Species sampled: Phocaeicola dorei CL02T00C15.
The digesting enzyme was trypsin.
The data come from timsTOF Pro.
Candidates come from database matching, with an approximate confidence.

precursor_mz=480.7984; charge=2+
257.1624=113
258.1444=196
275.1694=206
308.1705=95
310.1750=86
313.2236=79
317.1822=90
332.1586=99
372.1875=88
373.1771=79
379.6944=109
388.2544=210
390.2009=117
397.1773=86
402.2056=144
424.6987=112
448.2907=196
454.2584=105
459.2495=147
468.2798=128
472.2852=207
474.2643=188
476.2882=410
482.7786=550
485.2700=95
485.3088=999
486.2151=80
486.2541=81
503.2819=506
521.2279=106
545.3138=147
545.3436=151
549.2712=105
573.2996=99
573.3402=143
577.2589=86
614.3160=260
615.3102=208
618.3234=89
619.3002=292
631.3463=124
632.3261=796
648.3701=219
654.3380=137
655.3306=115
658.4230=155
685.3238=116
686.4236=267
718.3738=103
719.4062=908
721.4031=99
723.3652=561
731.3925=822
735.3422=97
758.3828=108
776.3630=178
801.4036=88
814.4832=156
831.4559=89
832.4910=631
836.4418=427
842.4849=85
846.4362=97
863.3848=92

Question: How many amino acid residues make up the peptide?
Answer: 8 residues long.

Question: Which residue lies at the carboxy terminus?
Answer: It is lysine (K).

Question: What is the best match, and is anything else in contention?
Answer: KLAYPIQK 99%

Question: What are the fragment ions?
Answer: 485.3088: y4, 719.4062: y6, 832.4910: y7, 476.2882: b4, 686.4236: b6, 648.3701: y5, 388.2544: y3, 472.2852: parent-17(2+), 275.1694: y2, 258.1444: y2-17, 448.2907: a4, 814.4832: b7, 545.3436: a5, 573.3402: b5, 468.2798: y4-17, 631.3463: y5-17, 257.1624: y2-18, 332.1586: internal AYP, 313.2236: b3

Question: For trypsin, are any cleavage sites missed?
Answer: The peptide has 1, after K1.

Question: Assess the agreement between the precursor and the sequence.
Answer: Compared with the calculated m/z (480.7975), the error amounts to +1.9 ppm.

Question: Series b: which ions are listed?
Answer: b3, b4, b5, b6 and b7.